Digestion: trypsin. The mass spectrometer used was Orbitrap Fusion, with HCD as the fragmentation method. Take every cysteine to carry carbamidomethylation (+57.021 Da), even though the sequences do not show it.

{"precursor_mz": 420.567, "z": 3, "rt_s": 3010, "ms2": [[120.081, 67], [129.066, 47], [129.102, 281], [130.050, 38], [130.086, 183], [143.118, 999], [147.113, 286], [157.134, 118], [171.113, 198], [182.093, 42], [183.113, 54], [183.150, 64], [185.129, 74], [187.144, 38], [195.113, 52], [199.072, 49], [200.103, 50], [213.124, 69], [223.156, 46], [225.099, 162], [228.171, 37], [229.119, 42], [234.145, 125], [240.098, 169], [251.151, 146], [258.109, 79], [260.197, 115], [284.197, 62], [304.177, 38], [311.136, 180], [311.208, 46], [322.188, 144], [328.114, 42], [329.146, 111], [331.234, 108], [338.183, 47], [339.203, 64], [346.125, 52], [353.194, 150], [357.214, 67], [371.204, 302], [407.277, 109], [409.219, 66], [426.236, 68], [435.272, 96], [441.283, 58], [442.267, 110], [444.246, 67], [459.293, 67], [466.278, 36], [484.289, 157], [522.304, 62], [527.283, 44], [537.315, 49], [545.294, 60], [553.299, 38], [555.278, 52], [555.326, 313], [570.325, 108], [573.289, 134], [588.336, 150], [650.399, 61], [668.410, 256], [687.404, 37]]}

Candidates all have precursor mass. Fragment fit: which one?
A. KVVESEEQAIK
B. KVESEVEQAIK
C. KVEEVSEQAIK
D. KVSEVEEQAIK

Choice B (KVESEVEQAIK). The matched b and y ions number 6 for A, 10 for B, 8 for C and 7 for D.

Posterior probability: 0.99
Ions assigned: 129.102 (y1-H2O), 130.086 (y1-NH3), 147.113 (y1), 228.171 (b2), 260.197 (y2), 311.136 (int(EQA-H2O)), 328.114 (int(ESE-H2O)), 329.146 (int(EQA)), 331.234 (y3), 339.203 (b3-H2O), 346.125 (int(ESE)), 357.214 (b3), 426.236 (b4-H2O), 441.283 (y4-H2O), 442.267 (y4-NH3), 444.246 (b4), 459.293 (y4), 545.294 (a5), 555.278 (b5-H2O), 570.325 (y5-H2O), 573.289 (b5), 588.336 (y5), 687.404 (y6)